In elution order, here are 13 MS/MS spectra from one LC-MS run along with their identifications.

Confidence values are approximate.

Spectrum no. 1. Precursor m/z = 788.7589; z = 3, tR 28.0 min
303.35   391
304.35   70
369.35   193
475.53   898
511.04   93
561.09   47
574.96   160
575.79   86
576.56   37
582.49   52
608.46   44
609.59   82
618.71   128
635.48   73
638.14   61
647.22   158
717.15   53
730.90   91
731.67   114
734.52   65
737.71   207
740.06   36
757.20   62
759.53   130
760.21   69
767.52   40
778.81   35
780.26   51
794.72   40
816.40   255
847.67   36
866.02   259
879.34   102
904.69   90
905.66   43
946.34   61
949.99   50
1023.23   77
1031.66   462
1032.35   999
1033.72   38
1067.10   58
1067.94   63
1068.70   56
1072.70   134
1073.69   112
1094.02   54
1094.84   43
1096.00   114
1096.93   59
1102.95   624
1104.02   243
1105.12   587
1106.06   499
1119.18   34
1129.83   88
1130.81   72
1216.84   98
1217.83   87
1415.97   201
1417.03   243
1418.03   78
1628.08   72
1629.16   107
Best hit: (tmtpro)-K(tmtpro)PDAQSGPAGLVC(cam)GDQR
Conf.: 99%
Theoretical neutral mass: 2363.2513 Da
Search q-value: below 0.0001
From protein: DNA-directed RNA polymerase III subunit RPC5 (POLR3E, Q9NVU0)
Labelled peaks:
y4 or b3++ 475.53
b15++ 1031.66
y2 303.35
b11++ 816.40
b1 737.71
y14 1415.97
b1++ 369.35
b5++ 574.96
b7++ 647.22
y10 1072.70
b10++ 759.53
b6++ 618.71
b16++ 1096.00
y10 iso1 1073.69
y12 1216.84
b4++ 511.04
y8 904.69
y11 1129.83
y12 iso1 1217.83
y5 635.48
y16 1628.08
y6 734.52
y15-H2O++ 757.20
y8 iso1 905.66
y7 847.67

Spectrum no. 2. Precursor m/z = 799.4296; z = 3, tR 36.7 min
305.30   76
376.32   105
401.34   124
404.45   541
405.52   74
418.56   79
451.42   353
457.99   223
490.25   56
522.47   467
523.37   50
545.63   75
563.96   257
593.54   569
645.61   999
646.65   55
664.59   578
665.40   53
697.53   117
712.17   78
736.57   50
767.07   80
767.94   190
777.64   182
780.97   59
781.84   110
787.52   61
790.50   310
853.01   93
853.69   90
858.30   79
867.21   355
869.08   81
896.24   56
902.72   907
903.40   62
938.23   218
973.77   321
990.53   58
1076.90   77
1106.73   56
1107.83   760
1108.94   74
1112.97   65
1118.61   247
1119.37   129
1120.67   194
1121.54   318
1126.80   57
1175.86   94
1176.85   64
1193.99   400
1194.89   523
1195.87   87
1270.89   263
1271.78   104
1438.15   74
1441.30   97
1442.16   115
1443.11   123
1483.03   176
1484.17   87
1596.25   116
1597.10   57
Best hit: (tmtpro)-IQNSSGTDYPDIHAAAK(tmtpro)
Conf.: 99%
Theoretical neutral mass: 2395.2629 Da
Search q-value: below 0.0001
From protein: Kinetochore-associated protein 1 (KNTC1, P50748)
Labelled peaks:
y9++ 645.61
b14++ 902.72
b8 1107.83
y4 664.59
y3 593.54
y2 522.47
b13++ 867.21
y1 451.42
b16++ 973.77
b9 1270.89
y8++ 563.96
y6++ 457.99
b15++ 938.23
y5++ 401.34
y12++ 781.84
y8+++ 376.32
b9 iso1 1271.78
y14++ 869.08
b1 418.56
b8-H2O++ 545.63
b8 iso1 1108.94
y8 1126.80
y4 iso1 665.40
y2 iso1 523.37

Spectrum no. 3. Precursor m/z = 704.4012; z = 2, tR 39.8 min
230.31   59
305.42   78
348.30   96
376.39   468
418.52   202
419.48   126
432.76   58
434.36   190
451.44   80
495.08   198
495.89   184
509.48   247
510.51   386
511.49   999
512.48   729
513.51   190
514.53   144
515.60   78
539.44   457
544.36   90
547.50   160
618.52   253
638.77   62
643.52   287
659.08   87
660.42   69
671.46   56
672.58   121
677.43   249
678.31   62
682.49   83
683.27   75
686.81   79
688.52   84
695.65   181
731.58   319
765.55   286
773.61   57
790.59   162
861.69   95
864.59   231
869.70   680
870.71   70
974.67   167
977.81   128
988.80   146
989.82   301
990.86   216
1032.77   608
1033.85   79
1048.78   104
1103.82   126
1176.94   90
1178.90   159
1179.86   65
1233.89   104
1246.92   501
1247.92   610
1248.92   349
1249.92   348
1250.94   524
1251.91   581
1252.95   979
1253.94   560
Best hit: (tmtpro)-AYPEVLAQGR
Conf.: 99%
Theoretical neutral mass: 1406.7843 Da
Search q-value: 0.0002
From protein: GH3 domain-containing protein (GHDC, Q8N2G8)
Labelled peaks:
a2 511.49
y8 869.70
y9 1032.77
b1 376.39
b2 539.44
y6 643.52
b4 765.55
b3-H2O 618.52
b5 864.59
precursor-H2O++ 695.65
b6 977.81
b7 1048.78
b9 1233.89
a1 348.30
y5 544.36
y9 iso1 1033.85
y8 iso1 870.71

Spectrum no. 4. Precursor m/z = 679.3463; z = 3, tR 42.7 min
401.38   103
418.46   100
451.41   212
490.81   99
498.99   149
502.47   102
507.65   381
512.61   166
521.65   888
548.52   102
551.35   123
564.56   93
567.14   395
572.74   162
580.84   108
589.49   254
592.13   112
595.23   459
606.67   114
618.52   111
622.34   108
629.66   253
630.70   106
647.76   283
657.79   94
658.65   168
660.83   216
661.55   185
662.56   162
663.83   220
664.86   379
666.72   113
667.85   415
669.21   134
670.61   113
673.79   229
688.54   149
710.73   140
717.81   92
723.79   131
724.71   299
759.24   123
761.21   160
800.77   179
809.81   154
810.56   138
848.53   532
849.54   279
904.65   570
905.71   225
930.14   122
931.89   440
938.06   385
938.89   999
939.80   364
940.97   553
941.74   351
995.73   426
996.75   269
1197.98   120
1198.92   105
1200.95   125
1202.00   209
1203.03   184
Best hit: (tmtpro)-ITVGNDHFC(cam)VSTPER
Conf.: 99%
Theoretical neutral mass: 2035.0118 Da
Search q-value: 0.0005
From protein: Zinc finger protein 318 (ZNF318, Q5VUA4)
Labelled peaks:
b7++ 521.65
b6 904.65
y7 848.53
b8++ 595.23
b14++ 931.89
y8 995.73
y9++ 567.14
b10++ 724.71
y7 iso1 849.54
y8 iso1 996.75
y5 589.49
precursor-H2O+++ 673.79
b6 iso1 905.71
y6 688.54
b3 618.52
y3 401.38
y4 502.47
b1 418.46

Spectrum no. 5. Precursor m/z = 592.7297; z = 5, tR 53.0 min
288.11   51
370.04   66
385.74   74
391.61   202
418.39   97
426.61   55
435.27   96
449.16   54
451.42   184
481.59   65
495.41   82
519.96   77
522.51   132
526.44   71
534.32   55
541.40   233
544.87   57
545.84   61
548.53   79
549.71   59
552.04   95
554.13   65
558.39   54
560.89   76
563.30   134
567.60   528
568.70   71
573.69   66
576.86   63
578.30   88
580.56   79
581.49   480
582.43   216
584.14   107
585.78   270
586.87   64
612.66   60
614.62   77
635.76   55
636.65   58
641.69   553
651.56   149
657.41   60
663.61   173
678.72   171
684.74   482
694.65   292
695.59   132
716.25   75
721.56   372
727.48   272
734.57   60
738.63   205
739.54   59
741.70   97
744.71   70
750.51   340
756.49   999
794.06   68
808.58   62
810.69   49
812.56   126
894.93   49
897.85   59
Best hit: (tmtpro)-LYISQESDK(tmtpro)DAHLIPDHTIR
Conf.: 99%
Theoretical neutral mass: 2958.6060 Da
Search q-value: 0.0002
From protein: Phosphatidylinositol 4-kinase alpha (PI4KA, P42356)
Labelled peaks:
y17+++ 756.49
y5 or y14+++ 641.69
y15+++ 684.74
b2 581.49
b3 694.65
y16+++ 727.48
b2 iso1 582.43
y6 738.63
b3 iso1 695.59
b16+++ 812.56
b14+++ 741.70
b1 418.39
y4 526.44
y6 iso1 739.54

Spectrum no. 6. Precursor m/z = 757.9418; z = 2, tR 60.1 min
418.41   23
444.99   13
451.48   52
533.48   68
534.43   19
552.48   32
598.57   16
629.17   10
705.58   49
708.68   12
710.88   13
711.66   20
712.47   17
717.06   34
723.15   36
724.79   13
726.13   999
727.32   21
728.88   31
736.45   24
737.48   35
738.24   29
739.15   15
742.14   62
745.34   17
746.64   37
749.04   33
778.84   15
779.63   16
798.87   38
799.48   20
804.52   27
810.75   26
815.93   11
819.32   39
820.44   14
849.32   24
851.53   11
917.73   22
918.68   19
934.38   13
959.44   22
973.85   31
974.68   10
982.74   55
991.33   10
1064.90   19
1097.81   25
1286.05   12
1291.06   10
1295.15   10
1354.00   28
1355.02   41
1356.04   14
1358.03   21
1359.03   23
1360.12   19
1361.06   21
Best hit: (tmtpro)-LDGDVLM(ox)K(tmtpro)
Conf.: 90%
Theoretical neutral mass: 1513.8671 Da
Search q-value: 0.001
From protein: Protein LLP homolog (LLPH, Q9BRT6)
Labelled peaks:
b2 533.48
y6 982.74
y1 451.48
b4 705.58
b5 804.52
y4 810.75
y7 1097.81
b1 418.41
b6 917.73
b2 iso1 534.43
y2 598.57

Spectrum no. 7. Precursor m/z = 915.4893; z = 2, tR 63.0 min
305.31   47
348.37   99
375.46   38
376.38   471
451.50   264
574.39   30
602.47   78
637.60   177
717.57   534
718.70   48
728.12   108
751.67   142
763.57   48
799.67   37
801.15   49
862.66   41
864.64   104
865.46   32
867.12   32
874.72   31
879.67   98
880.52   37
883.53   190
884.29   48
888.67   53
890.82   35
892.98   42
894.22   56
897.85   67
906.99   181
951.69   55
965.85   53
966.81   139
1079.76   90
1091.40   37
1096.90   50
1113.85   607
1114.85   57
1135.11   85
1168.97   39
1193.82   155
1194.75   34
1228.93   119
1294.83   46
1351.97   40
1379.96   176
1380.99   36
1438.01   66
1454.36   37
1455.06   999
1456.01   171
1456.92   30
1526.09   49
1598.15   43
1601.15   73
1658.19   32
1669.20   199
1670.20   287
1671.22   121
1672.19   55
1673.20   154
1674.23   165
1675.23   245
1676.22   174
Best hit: (tmtpro)-APEDFSQNWK(tmtpro)
Conf.: 99%
Theoretical neutral mass: 1828.9605 Da
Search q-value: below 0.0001
From protein: RNA exonuclease 4 (REXO4, Q9GZR2)
Labelled peaks:
y9 1455.06
y6 1113.85
b4 717.57
b1 376.38
y1 451.50
y2 637.60
b9 1379.96
y9 iso1 1456.01
b8 1193.82
y3 751.67
y5 966.81
y7 1228.93
y9++ 728.12
b5 864.64
a1 348.37
y4 879.67
b7 1079.76
b3 602.47
y9-NH3 1438.01
y6 iso1 1114.85
b6 951.69
y6-NH3 1096.90
b4 iso1 718.70
y4-NH3 862.66
a9 1351.97
y4 iso1 880.52
b9 iso1 1380.99
b8 iso1 1194.75
b5 iso1 865.46

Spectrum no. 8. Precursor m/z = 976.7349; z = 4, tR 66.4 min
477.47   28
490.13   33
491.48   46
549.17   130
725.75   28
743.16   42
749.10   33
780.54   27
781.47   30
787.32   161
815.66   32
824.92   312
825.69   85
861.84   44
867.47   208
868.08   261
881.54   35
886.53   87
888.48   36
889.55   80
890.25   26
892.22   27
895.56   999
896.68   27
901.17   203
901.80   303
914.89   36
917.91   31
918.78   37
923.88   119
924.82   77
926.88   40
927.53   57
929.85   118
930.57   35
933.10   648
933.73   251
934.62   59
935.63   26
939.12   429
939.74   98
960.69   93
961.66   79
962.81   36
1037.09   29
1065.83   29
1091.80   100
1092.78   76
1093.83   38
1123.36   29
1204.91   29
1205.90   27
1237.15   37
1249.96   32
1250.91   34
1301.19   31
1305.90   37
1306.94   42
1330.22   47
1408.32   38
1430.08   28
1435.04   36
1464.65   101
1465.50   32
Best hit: (tmtpro)-EK(tmtpro)DDGMNFTQC(cam)HTANIQTLIPTSSETNSR
Conf.: 90%
Theoretical neutral mass: 3902.9024 Da
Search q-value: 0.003
From protein: Outer kinetochore KNL1 complex subunit KNL1 (KNL1, Q8NG31)
Labelled peaks:
b17+++ 867.47
b18+++ 901.17
y21+++ 787.32
b4++ 549.17
y10 1091.80
y10 iso1 1092.78
y8 881.54
y7 780.54

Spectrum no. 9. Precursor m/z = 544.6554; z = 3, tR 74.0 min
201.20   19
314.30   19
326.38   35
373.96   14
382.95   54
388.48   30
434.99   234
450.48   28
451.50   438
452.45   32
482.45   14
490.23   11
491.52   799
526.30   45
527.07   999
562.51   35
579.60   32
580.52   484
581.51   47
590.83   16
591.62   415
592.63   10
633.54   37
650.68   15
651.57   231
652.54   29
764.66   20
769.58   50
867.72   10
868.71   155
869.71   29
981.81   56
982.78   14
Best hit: (tmtpro)-TFSEVLAEK(tmtpro)
Conf.: 99%
Theoretical neutral mass: 1630.9427 Da
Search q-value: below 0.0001
From protein: Zinc finger CCCH domain-containing protein 11A (ZC3H11A, O75152)
Labelled peaks:
b7++ 527.07
b6++ 491.52
y2 580.52
y1 451.50
b8++ 591.62
b5++ 434.99
y3 651.57
b5 868.71
b6 981.81
y4++ 382.95
b4 769.58
y2 iso1 581.51
y3-H2O 633.54
y3++ 326.38
y2-H2O 562.51
y1 iso1 452.45
y3 iso1 652.54
b5 iso1 869.71
y4 764.66
b6 iso1 982.78

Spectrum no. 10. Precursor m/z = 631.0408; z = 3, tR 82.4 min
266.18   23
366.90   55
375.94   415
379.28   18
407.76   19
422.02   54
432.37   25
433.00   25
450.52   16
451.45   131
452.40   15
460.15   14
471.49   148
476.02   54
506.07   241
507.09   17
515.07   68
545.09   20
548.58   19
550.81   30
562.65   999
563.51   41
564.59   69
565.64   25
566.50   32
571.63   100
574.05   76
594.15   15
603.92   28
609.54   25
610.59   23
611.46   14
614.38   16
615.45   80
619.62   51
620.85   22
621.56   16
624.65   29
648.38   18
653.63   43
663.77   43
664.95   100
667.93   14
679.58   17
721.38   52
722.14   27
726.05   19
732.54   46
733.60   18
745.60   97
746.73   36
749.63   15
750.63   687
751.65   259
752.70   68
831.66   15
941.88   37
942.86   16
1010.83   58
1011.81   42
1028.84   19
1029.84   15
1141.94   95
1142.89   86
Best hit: (tmtpro)-ETPLPVSLPSDK(tmtpro)
Conf.: 99%
Theoretical neutral mass: 1890.0959 Da
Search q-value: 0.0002
From protein: Protein TASOR 2 (TASOR2, Q5VWN6)
Labelled peaks:
b8-H2O++ 562.65
y4 750.63
y4++ 375.94
y4 iso1 751.65
b7-H2O++ 506.07
b6++ 471.49
y1 451.45
b8++ 571.63
b4 745.60
b8 1141.94
b8 iso1 1142.89
b3-NH3 615.45
y8++ 574.05
b7++ 515.07
b7-H2O 1010.83
y6++ 476.02
y4-H2O 732.54
y3 653.63
b10++ 663.77
b7-H2O iso1 1011.81
b6 941.88
b4 iso1 746.73
y2 566.50
y4-H2O iso1 733.60
b6 iso1 942.86
y1 iso1 452.40

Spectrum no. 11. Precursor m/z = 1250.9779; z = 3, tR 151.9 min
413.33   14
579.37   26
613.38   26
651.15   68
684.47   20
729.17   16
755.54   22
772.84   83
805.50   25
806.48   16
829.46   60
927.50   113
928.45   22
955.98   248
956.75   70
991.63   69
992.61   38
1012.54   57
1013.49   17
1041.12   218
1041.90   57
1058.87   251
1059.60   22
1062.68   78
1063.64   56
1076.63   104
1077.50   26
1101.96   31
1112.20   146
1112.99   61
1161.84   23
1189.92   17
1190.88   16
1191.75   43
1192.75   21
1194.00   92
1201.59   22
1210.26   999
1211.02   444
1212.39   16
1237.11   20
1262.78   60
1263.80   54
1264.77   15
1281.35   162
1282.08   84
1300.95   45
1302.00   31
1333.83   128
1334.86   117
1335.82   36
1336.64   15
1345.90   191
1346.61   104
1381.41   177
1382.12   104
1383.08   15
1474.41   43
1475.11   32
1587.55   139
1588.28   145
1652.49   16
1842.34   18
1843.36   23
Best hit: (ac)-MFEEPEWAEAAPVAAGLGPVISRPPPAASSQNK(tmtpro)
Conf.: 90%
Theoretical neutral mass: 3749.9048 Da
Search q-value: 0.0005
From protein: Ribosomal RNA-processing protein 8 (RRP8, O43159)
Labelled peaks:
y16++ 955.98
b11 1333.83
b11 iso1 1334.86
y15++ 927.50
y12++ 772.84
b8 1062.68
b7 991.63
y10++ 651.15
y13++ 829.46
b10 1262.78
y17++ 1012.54
b8 iso1 1063.64
b10 iso1 1263.80
y10 1300.95
b9 1191.75
b7 iso1 992.61
y10 iso1 1302.00
b4 579.37
b6 805.50
b9 iso1 1192.75
b6 iso1 806.48

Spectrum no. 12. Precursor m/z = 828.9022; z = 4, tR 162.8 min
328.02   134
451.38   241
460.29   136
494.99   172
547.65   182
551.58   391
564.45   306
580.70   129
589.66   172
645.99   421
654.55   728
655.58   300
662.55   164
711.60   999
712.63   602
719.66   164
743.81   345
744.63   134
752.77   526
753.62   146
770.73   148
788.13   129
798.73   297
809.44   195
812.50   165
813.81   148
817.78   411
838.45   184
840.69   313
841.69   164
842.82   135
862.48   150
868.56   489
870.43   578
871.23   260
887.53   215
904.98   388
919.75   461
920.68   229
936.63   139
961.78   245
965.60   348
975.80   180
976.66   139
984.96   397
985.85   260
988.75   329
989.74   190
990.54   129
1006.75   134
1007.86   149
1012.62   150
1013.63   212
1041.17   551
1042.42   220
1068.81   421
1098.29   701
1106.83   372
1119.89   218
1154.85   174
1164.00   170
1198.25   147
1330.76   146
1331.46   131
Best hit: (tmtpro)-ELDWASINGFC(cam)EQLNEDFEGPPLATR
Conf.: 90%
Theoretical neutral mass: 3311.5729 Da
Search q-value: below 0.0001
From protein: ADP-ribosylation factor-binding protein GGA1 (GGA1, Q9UJY5)
Labelled peaks:
y7 711.60
y6 654.55
y7 iso1 712.63
b5 919.75
b14++ 984.96
b6-H2O 988.75
y8 840.69
y6 iso1 655.58
b5 iso1 920.68
b7 1119.89
b6-H2O iso1 989.74
b2 547.65
b14-H2O++ 975.80
b17++ 1164.00
b3 662.55
y8 iso1 841.69
y4 460.29
y6++ 328.02
b6 1006.75

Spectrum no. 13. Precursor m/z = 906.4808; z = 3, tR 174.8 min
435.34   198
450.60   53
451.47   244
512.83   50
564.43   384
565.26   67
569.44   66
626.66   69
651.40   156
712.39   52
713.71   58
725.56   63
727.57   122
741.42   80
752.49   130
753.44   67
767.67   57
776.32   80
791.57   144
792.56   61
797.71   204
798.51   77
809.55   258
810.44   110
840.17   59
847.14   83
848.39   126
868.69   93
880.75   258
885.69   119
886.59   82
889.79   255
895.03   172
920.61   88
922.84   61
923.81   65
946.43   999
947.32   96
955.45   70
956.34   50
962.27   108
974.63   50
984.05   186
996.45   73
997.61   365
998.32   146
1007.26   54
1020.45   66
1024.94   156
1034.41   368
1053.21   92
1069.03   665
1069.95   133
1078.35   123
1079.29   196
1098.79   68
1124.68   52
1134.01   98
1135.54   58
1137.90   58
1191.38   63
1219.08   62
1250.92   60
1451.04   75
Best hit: (tmtpro)-TEGYIGVLIDDLTTLGTSEPYR
Conf.: 99%
Theoretical neutral mass: 2716.4132 Da
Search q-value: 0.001
From protein: 5-taurinomethyluridine-[tRNA] synthase subunit MTO1, mitochondrial (MTO1, Q9Y2Z2)
Labelled peaks:
b15-H2O++ 946.43
b18-H2O++ 1069.03
y4 564.43
b17++ 1034.41
y7 809.55
b14-H2O++ 889.79
b12++ 797.71
y3 435.34
y5 651.40
y6 752.49
b13++ 848.39
y7 iso1 810.44
b5 868.69
y4 iso1 565.26
y6 iso1 753.44
y13-H2O++ 725.56
b9 1250.92
b8 1137.90
y10 1124.68
b16-H2O++ 974.63

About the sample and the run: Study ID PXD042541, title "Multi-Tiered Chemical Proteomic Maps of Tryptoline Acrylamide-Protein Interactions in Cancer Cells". organism=Homo sapiens. The study maps protein targets of stereochemically defined, alkyne-tagged tryptoline acrylamide electrophiles (stereoprobes) in human cancer cells. It combines protein-directed and cysteine-directed activity-based protein profiling of compound-treated cells. Each run appears to combine several compound treatments in one multiplexed sample. Human cancer cells treated with alkynylated stereoprobes; labelled proteins enriched and analysed by multiplexed chemoproteomic LC-MS/MS on Orbitrap Fusion/Eclipse. Conditions of this sample: strain: Ramos; material: cells. The peptides come from proteins digested with trypsin. Fragmentation technique: CID. Fragment masses are of low resolution, good to about 0.5 m/z.